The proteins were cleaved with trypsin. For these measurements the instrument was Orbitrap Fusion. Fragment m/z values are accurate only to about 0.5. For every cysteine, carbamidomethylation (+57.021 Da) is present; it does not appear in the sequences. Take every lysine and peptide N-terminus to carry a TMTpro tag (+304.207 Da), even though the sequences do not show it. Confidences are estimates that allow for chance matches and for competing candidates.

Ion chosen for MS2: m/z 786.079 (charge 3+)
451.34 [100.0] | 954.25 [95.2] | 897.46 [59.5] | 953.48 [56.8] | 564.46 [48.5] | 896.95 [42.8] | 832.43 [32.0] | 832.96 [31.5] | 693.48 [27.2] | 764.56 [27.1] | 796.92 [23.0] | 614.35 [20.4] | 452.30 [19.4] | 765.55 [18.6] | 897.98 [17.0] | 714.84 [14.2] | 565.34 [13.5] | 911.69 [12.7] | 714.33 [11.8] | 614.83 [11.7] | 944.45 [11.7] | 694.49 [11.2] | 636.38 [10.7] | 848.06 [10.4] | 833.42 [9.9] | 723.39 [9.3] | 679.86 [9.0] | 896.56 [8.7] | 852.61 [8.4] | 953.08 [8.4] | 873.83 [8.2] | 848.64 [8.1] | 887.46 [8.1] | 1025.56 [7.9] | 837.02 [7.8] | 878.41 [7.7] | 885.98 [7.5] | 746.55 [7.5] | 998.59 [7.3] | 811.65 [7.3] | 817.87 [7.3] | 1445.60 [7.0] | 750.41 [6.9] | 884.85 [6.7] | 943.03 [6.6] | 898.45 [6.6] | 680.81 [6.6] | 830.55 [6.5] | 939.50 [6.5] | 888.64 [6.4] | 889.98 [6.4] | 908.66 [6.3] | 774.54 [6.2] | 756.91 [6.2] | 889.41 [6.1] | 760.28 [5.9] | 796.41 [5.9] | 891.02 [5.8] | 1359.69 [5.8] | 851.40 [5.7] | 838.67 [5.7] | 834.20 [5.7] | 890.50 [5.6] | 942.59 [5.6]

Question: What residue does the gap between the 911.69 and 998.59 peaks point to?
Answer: Gap 86.90: serine (S), residue mass 87.03.

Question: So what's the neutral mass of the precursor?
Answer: The calculation (m/z − 1.00728) × 3 returns 2355.215 Da.

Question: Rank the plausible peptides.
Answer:
- M[+15.9949]ALNQFSDMSFAEIK - very strong, 99%

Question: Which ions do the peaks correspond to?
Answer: y1 +K = 451.34 | y2 +I = 564.46 | y3 +E = 693.48 | y4 +A = 764.56 | y5 +F = 911.69 | y6 +S = 998.59 | y14^2+ = 953.08 | b3 +M[+15.9949]AL = 636.38 | b4 +N = 750.41 | b5 +Q = 878.41 | b6 +F = 1025.56 | b9^2+ +SDM = 679.86 | b10 +S = 1445.60 | b10^2+ = 723.39 | b11^2+ +F = 796.92 | b12^2+ +A = 832.43 | b13^2+ +E = 896.95 | y4-H2O = 746.55 | y13-H2O^2+ = 908.66 | b10-H2O^2+ = 714.33 | y3 isotope = 694.49

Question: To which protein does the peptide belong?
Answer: Pro-cathepsin H (CTSH, F6R7P5), residues 77 to 91 (other genes whose proteins hold it: 1).

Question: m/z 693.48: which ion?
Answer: You are looking at y3 at m/z 693.48, which corresponds to the last 3 residues (EIK), charge 1+.

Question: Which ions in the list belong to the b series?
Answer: b3, b4, b5, b6, b9, b10, b11, b12 and b13.